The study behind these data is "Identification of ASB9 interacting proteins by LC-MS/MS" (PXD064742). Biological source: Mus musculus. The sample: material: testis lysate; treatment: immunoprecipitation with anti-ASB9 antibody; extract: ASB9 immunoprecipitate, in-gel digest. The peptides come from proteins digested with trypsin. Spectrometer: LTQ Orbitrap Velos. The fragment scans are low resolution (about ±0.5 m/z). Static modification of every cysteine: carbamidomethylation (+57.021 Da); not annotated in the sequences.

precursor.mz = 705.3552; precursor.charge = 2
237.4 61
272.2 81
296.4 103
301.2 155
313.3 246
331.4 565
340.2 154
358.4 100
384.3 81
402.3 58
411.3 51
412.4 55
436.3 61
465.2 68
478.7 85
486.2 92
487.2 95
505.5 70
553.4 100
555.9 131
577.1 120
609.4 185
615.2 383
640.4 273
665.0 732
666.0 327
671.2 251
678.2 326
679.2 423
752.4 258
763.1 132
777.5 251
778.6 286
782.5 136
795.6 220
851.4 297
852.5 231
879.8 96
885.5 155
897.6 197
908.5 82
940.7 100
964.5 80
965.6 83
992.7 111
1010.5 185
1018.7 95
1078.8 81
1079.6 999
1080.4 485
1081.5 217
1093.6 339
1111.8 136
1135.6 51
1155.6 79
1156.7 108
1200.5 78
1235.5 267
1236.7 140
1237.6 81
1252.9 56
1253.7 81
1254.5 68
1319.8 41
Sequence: GHYQEHVIDRR - confident
PTMs: none; Theoretical neutral mass: 1408.6960 Da; Mass error: -0.1 ppm; Explained intensity: 43%; Cleavages seen: 8 of 10; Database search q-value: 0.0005; From protein: Scaffold attachment factor B2 (Safb2, Q80YR5); Observed mass: 1408.696 Da
Fragment annotation: y2 +RR at 331.4 | y6 at 795.6 | b3 +GHY at 358.4 | b4 +Q at 486.2 | b5 +E at 615.2 | b6 +H at 752.4 | b7 +V at 851.4 | b8 +I at 964.5 | b9 +D at 1079.6 | b10 +R at 1235.5 | y2-H2O at 313.3 | y5-H2O at 640.4 | y6-H2O at 777.5 | y6-NH3 at 778.6 | b3-H2O at 340.2 | b9 M+1 at 1080.4 | b10 M+1 at 1236.7